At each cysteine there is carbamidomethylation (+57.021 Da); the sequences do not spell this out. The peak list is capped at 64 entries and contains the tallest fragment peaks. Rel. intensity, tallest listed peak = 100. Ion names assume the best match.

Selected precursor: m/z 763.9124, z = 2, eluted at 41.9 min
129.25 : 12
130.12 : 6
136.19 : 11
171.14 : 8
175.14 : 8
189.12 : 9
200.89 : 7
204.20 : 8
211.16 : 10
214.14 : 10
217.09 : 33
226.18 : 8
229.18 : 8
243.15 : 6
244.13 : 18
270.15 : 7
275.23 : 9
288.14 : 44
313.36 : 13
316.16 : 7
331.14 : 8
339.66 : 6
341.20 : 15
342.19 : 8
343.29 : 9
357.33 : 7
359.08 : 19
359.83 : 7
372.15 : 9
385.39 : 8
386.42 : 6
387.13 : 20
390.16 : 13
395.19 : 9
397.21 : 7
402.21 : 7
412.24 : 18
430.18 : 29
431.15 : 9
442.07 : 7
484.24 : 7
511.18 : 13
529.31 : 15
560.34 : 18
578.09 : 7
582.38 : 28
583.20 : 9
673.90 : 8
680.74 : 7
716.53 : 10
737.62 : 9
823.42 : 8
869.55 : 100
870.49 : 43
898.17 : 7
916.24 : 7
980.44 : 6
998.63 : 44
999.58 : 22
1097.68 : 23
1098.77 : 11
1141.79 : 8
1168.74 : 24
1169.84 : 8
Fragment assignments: y1 (175.14); y3 (390.16); y5 (560.34); y8 (869.55); y9 (998.63); y10 (1097.68); y11 (1168.74); b2 (217.09); b3 (288.14); b4 (359.08); b5 (430.18); b6 (529.31); y3-18 (372.15); y9-18 (980.44); b3-18 (270.15); b4-18 (341.20); b5-18 (412.24); b6-18 (511.18); a2 (189.12); a4 (331.14); a5 (402.21); b5 iso1 (431.15); y8 iso1 (870.49); y9 iso1 (999.58); y10 iso1 (1098.77); y11 iso1 (1169.84)
Peptide: SEAAAVQ(deam)PVIGISQR (95%)
Formula: C65H111N19O23
Theoretical neutral mass: 1525.8100 Da
Precursor mass error: +0.1 ppm
Bond coverage: 9 of 14
Neutral mass: 1525.810 Da
Order not fixed by the main ion series: S1-E2, P8-I10, G11-I12, S13-Q14

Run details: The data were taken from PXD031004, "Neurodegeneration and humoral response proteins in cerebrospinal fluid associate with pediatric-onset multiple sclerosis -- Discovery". Sample from Homo sapiens. Sample conditions: material: cerebrospinal fluid; time: first demyelinating attack. Cleavage enzyme: trypsin. The peptides were measured on Orbitrap Fusion. Fragment tolerance: 0.5 m/z.